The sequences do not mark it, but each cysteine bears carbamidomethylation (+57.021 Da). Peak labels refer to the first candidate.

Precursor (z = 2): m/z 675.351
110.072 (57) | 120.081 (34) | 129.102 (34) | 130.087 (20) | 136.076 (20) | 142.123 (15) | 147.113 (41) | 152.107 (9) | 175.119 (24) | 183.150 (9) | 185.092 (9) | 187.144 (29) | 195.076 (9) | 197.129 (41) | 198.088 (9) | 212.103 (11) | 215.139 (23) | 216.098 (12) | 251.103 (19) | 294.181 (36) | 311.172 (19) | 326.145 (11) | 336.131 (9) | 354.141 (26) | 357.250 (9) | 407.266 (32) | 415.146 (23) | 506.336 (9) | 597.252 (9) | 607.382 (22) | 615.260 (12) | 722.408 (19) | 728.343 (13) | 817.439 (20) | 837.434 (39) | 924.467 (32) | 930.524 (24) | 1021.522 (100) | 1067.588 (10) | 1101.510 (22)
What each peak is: [(147.113, "y(1)"), (294.181, "y(2)"), (407.266, "y(3)"), (506.336, "y(4)"), (607.382, "y(5)"), (722.408, "y(6)"), (837.434, "y(7)"), (924.467, "y(8)"), (1021.522, "y(9)"), (215.139, "b(2)"), (129.102, "y(1)-H2O"), (130.087, "y(1)-NH3"), (197.129, "b(2)-H2O"), (311.172, "b(3)-H2O"), (187.144, "a(2)"), (185.092, "internal-PS"), (198.088, "internal-TN-H2O"), (212.103, "internal-NP"), (216.098, "internal-TN"), (415.146, "internal-PSN(+0.98)D"), (615.260, "internal-PSN(+0.98)DTV"), (120.081, "F immonium")]
Candidates, best first:
* LTNPSN(+0.98)DTVLFK (0.98)
Formula: C60H96N14O21 | Bonds covered: 10 of 11 | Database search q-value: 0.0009 | Observed mass: 1348.687 Da

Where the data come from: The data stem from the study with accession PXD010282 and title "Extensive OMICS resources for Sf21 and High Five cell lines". Species in the dataset: Spodoptera frugiperda and Trichoplusia ni. Recorded for this sample: strain: Sf21; material: cells; extract: tryptic peptides, high pH reversed-phase prefractionated; method: MaxQuant Andromeda peak list, HCD FTMS. For digestion, trypsin was used. Processing: isotope clusters collapsed and converted to charge 1; other peaks left as measured.